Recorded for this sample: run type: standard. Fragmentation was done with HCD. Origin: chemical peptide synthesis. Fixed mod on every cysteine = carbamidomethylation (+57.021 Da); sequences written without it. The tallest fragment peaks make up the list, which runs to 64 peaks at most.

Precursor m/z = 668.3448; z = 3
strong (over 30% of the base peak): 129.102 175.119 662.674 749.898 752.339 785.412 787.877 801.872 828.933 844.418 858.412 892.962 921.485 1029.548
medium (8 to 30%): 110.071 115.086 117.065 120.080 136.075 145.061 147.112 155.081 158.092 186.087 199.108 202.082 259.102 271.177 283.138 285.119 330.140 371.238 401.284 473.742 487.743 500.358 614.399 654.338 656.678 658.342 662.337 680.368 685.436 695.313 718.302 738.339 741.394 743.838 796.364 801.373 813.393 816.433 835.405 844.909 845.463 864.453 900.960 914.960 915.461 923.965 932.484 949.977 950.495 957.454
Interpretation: SGGGASARSSRPSCANVLLR, 99%
PTMs: only the fixed ones | Molecular formula: C79H139N31O28S | Theoretical neutral mass: 2002.0127 Da | Precursor error: -0.0 ppm | Observed mass: 2002.013 Da | Order not fixed by the main ion series: S1-G2, S6-R8, S9-R11
Ion assignments: 175.119 = y1, 401.284 = y3, 500.358 = y4, 614.399 = y5, 685.436 = y6, 845.463 = y7, 932.484 = y8, 1029.548 = y9, 680.368 = y12++, 145.061 = b2, 202.082 = b3, 259.102 = b4, 330.140 = b5, 487.743 = b11++, 695.313 = b15++, 752.339 = b16++, 801.872 = b17++, 858.412 = b18++, 914.960 = b19++, 158.092 = y1-NH3, 271.177 = y2-NH3, 915.461 = y8-NH3, 749.898 = y13-NH3++, 785.412 = y14-NH3++, 828.933 = y15-NH3++, 864.453 = y16-NH3++, 892.962 = y17-NH3++, 921.485 = y18-NH3++, 949.977 = y19-NH3++, 957.454 = b11-NH3, 743.838 = b16-NH3++, 117.065 = a2, 662.337 = precursor-H2O+++, 662.674 = precursor-NH3+++, 186.087 = internal-AN